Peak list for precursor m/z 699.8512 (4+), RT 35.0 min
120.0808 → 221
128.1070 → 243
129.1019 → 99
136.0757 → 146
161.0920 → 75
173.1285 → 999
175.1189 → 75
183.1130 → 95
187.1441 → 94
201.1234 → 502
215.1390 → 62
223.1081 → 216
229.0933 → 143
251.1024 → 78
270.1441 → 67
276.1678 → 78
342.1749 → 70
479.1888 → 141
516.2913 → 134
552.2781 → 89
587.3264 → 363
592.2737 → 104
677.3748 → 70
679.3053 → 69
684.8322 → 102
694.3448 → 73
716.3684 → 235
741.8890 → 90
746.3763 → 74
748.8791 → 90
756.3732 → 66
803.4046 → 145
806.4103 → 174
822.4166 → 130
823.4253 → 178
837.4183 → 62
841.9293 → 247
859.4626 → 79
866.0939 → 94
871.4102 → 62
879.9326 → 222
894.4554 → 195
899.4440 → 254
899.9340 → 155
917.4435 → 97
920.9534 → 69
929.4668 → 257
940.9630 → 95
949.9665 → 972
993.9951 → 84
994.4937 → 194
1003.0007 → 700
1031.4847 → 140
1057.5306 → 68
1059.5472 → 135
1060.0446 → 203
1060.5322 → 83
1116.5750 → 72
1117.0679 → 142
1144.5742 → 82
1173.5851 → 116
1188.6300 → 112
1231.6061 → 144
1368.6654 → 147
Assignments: y(1) +R at 175.1189, y(4) +NIN at 516.2913, y(5) +A at 587.3264, y(6) +E at 716.3684, y(7) +S at 803.4046, y(8) +N at 917.4435, y(9) +N at 1031.4847, y(10) +L at 1144.5742, y(11) +S at 1231.6061, y(12) +H at 1368.6654, y(12)^2 at 684.8322, y(13)^2 +K at 748.8791, y(14)^2 +F at 822.4166, y(15)^2 +D at 879.9326, y(16)^2 +V at 929.4668, y(17)^2 +F at 1003.0007, y(18)^2 +I at 1059.5472, y(19)^2 +N at 1116.5750, y(20)^2 +N at 1173.5851, y(22)^3 +SY at 866.0939, b(2) +VT at 201.1234, b(6) at 679.3053, b(18)^3 at 694.3448, y(8)-18 at 899.4440, y(15)-17^2 at 871.4102, y(16)-17^2 at 920.9534, y(17)-18^2 at 993.9951, y(17)-17^2 at 994.4937, b(2)-18 at 183.1130, b(3)-18 at 270.1441, a(2) at 173.1285, internal SY-28 at 223.1081, internal NN at 229.0933, internal SY at 251.1024, internal SYNN at 479.1888, imm F at 120.0808, imm Y at 136.0757, y(18)^2 M+1 at 1060.0446, y(19)^2 M+1 at 1117.0679
First choice: VTSYNNIFVDFKHSLNNSEANINR
Probability: 99%
Mods: none; Chemical formula: C122H186N36O40; Calculated monoisotopic mass: 2795.3627 Da; Mass error: +4.6 ppm; Backbone bonds with an ion: 19 of 23; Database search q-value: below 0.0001; Protein: Outer membrane lipoprotein carrier protein LolA (Celly_3035, F0RDB0); Location: 35-58; Measured neutral mass: 2795.376 Da

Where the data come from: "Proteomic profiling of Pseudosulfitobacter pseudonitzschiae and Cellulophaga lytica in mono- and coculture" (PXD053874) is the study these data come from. Species in the dataset: Cellulophaga lytica and Pseudosulfitobacter pseudonitzschiae. Sample details: material: cells from agar colonies; medium: RMAR agar (1.2% agar). Enzymatic digestion was performed using trypsin. The spectra come from Orbitrap Exploris 480, and fragmentation was by HCD.